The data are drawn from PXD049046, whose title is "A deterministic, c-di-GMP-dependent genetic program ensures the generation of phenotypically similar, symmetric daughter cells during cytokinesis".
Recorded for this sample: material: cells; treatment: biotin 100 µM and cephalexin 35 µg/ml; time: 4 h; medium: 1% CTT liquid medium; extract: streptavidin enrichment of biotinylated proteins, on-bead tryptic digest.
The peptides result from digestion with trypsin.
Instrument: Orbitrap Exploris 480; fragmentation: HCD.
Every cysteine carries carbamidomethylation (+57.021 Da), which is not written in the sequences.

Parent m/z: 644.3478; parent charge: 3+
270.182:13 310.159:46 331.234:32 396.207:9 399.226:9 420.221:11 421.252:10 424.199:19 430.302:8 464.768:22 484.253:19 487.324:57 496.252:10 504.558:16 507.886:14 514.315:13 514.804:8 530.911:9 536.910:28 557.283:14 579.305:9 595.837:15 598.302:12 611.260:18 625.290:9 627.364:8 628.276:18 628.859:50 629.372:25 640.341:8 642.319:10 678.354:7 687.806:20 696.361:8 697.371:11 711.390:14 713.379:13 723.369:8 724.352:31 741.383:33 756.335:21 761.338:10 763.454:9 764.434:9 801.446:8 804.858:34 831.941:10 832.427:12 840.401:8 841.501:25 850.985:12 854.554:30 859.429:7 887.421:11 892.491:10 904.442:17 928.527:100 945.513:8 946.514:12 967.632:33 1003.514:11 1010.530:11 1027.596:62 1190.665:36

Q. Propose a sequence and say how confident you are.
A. VGLEDNIYVSK[+226.0776]GVLAK (high)

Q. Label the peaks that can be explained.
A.
- 270.182: b_3
- 331.234: y_3
- 399.226: b_4
- 421.252: y_6(2+)
- 430.302: y_4
- 464.768: y_7(2+)
- 487.324: y_5
- 595.837: y_9(2+)
- 598.302: int. VSK[+226.0776]G
- 611.260: b_6-NH3
- 713.379: a_7
- 723.369: b_7-H2O
- 724.352: b_7-NH3
- 741.383: b_7
- 841.501: y_6
- 887.421: b_8-NH3
- 904.442: b_8
- 928.527: y_7
- 1003.514: b_9
- 1027.596: y_8
- 1190.665: y_9

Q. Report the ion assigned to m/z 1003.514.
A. m/z 1003.514, ion b_9, the first 9 residues (VGLEDNIYV), charge 1+.